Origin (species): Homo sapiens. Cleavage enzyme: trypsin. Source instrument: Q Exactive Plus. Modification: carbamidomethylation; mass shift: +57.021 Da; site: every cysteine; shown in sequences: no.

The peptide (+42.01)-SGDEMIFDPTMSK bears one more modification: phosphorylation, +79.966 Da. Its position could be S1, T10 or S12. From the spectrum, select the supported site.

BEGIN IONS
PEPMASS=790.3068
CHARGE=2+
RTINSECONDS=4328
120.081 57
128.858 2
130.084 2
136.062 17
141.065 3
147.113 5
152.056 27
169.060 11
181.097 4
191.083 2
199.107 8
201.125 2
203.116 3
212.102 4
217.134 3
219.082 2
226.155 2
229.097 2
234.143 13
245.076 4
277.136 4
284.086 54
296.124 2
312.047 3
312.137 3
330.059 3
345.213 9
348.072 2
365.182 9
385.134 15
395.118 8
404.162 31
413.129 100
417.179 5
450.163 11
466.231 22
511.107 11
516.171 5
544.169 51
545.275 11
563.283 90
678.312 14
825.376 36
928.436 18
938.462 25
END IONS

Putting the modification on S1 matches y5 at 563.283, y7 at 825.376 and y8 at 938.462; putting it on T10 does not. The modification must be on S1, not on S12, to fit y5 at 563.283, y7 at 825.376 and y8 at 938.462. site: S1 | peptide: (+42.01)-S(+79.97)GDEMIFDPTMSK.

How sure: high
Identified fragments:
120.081 immonium F
130.084 y1-NH3
147.113 y1
169.060 b2-H3PO4
181.097 internal PT-H2O
199.107 internal PT
234.143 y2
245.076 internal DE
284.086 b3-H3PO4
365.182 y3
413.129 b4-H3PO4
417.179 internal PTMS
466.231 y4
511.107 b4
544.169 b5-H3PO4
545.275 y5-H2O
563.283 y5
678.312 y6
825.376 y7
938.462 y8